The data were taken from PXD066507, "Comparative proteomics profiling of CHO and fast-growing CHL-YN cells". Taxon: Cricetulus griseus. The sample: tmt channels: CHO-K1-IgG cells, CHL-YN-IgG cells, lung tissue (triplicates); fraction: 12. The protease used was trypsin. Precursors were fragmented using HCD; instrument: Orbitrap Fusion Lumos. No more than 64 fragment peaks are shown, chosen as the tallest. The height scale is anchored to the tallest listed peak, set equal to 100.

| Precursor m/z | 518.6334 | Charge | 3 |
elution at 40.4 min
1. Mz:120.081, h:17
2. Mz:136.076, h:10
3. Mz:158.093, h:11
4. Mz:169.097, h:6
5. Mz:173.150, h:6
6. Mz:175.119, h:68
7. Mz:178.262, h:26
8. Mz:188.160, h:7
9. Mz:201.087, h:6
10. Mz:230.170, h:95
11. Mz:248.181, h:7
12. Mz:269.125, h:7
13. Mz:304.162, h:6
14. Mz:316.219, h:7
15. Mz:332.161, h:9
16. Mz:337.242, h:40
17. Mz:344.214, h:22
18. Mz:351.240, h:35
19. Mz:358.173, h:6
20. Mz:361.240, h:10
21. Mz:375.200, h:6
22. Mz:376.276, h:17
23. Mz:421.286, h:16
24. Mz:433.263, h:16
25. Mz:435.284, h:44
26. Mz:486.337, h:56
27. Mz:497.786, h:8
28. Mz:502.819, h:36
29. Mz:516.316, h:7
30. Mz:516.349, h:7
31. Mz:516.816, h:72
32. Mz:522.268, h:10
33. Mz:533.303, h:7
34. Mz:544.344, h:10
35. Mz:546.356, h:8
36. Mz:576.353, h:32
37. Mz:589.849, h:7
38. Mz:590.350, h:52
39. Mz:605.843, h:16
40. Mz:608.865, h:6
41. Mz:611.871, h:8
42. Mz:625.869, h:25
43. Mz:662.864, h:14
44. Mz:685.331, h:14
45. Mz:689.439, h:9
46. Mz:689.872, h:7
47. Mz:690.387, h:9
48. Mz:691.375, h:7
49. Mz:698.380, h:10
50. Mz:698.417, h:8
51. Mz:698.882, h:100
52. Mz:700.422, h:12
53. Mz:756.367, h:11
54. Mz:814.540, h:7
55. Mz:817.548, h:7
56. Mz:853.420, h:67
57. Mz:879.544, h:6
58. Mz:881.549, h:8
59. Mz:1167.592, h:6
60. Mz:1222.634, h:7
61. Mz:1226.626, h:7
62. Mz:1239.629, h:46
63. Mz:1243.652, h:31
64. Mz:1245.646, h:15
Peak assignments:
175.119,y1
304.162,y2
375.200,y3
522.268,y4
685.331,y5
756.367,y6
853.420,y7
605.843,y8^2+
344.214,b1
351.240,b2^2+
435.284,b4^2+
516.816,b5^2+
590.350,b6^2+
625.869,b7^2+
690.387,b8^2+
158.093,y1-NH3
358.173,y3-NH3
316.219,a1
332.161,PAY internal
120.081,immonium F
136.076,immonium Y
230.170,intact tag
Sequence: (+229.16)-NK(+229.16)PAYFAER (confident, 99%)
Elemental formula: C66[13C]8H114N16[15N]2O18
Precursor mass error: +1.0 ppm
Matched intensity: 48%
Bonds covered: 8 of 8
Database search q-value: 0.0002
Neutral mass: 1552.878 Da
Residues the ladder does not order: none